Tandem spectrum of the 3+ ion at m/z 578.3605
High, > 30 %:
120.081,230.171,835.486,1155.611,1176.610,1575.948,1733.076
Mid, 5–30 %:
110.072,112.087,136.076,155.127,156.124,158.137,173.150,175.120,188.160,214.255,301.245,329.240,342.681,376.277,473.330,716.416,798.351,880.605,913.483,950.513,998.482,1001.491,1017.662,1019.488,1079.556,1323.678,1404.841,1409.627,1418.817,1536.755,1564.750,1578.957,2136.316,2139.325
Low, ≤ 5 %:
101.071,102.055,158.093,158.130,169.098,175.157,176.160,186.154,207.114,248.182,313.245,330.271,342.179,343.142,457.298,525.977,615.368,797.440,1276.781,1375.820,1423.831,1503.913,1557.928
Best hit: (tmt)-VQSATHFK(tmt)K(tmt), 0.99
PTMs: a TMT 6/10/11-plex tag on the N-terminus, a TMT 6/10/11-plex tag on K8 and a TMT 6/10/11-plex tag on K9
Mass error: -0.4 ppm
Intensity explained: 34%
Bond coverage: 6 of 8
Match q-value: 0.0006
Measured neutral mass: 1732.060 Da
Stretches of unproven order: S3-A4, F7-K8
Marked peaks: 101.07: Q immonium, 110.07: H immonium, 120.08: F immonium, 230.17: cleaved tag, 301.25: a1, 329.24: b1, 376.28: y1, 457.30: b2, 615.37: b4, 716.42: b5, 880.61: y3, 1017.66: y4, 1276.78: y7, 1404.84: y8, 1733.08: prec

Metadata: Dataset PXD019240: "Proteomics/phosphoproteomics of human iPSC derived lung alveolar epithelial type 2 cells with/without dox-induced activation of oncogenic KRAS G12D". Source organism: Homo sapiens. Sample details: strain: iPSC line with NKX2-1 GFP and SFTPC tdTomato reporters; material: iPSC-derived alveolar epithelial type 2 cells; genotype: doxycycline-inducible KRAS G12D in AAVS1; extract: whole proteome; tmt mix: doxycycline vs vehicle. The digestion used trypsin. Source instrument: Q Exactive HF-X. Fragment m/z values are singly charged equivalents where a charge could be assigned, and as recorded otherwise.